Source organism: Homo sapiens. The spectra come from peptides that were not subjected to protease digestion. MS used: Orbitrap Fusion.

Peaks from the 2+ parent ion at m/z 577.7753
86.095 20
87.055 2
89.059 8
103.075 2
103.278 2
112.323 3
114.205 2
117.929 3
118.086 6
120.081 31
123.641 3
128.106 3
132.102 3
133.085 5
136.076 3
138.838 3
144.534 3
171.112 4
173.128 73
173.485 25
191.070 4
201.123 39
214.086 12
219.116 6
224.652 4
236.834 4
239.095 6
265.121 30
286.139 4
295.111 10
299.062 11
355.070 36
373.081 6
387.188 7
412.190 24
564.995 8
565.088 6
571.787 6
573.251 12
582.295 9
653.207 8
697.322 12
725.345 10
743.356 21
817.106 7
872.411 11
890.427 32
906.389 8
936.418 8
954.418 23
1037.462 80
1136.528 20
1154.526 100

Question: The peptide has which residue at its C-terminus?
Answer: V (valine).

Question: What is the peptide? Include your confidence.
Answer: SIADADGLFM[Oxidation]V (prob. 99%)

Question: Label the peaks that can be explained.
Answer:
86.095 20 imm. L/I
87.055 2 none
89.059 8 none
103.075 2 none
103.278 2 none
112.323 3 none
114.205 2 none
117.929 3 none
118.086 6 y(1)
120.081 31 imm. F
123.641 3 none
128.106 3 none
132.102 3 none
133.085 5 none
136.076 3 none
138.838 3 none
144.534 3 none
171.112 4 GL internal
173.128 73 a(2)
173.485 25 none
191.070 4 none
201.123 39 b(2)
214.086 12 none
219.116 6 none
224.652 4 none
236.834 4 none
239.095 6 none
265.121 30 y(2)
286.139 4 DGL internal
295.111 10 FM[Oxidation] internal
299.062 11 none
355.070 36 none
373.081 6 none
387.188 7 b(4)
412.190 24 y(3)
564.995 8 none
565.088 6 none
571.787 6 none
573.251 12 b(6)
582.295 9 y(5)
653.207 8 none
697.322 12 y(6)
725.345 10 b(8)-H2O
743.356 21 b(8)
817.106 7 none
872.411 11 b(9)-H2O
890.427 32 b(9)
906.389 8 none
936.418 8 y(9)-H2O
954.418 23 y(9)
1037.462 80 b(10)
1136.528 20 none
1154.526 100 none

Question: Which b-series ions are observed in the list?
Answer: b2, b4, b6, b8, b9 and b10.

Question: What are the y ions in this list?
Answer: y1, y2, y3, y5, y6 and y9.

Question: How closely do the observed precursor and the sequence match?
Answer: That is an error of +3.0 ppm, since the calculated m/z is 577.7735.